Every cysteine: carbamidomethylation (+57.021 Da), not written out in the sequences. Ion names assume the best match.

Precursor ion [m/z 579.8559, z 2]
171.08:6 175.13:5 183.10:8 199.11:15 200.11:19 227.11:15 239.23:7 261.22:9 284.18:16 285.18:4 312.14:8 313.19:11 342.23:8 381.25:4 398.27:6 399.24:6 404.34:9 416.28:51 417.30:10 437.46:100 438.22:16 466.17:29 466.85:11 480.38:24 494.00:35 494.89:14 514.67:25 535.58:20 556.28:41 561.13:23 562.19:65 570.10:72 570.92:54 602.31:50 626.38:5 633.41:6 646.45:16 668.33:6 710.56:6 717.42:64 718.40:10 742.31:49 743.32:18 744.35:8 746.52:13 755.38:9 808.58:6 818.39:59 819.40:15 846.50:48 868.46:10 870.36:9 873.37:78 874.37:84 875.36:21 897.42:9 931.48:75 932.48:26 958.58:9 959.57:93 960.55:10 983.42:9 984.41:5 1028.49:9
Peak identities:
959.57	y8
717.42	y6
846.50	y7
480.38	y8++
200.11	b2
646.45	y5
313.19	b3
960.55	y8 isotope
718.40	y6 isotope
868.46	b8
404.34	y3
755.38	b7
183.10	b2-NH3
626.38	b6
Proposed peptide: AQLEALELK[Label:13C(6)15N(2)]K[Label:13C(6)15N(2)]
P(correct): 99%
Formula: C39[13C]12H91N9[15N]4O16
Calculated mass: 1157.6991 Da
Bond coverage: 7 of 9
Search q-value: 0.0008
Observed mass: 1157.697 Da

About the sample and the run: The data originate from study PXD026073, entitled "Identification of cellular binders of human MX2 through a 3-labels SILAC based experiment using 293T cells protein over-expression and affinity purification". In terms of species, the sample is from Homo sapiens. Recorded for this sample: strain: 293T; material: cell lysate; extract: streptavidin affinity purification. Digestion: trypsin. The spectra were recorded on LTQ Orbitrap Velos. Fragment tolerance: 0.5 m/z.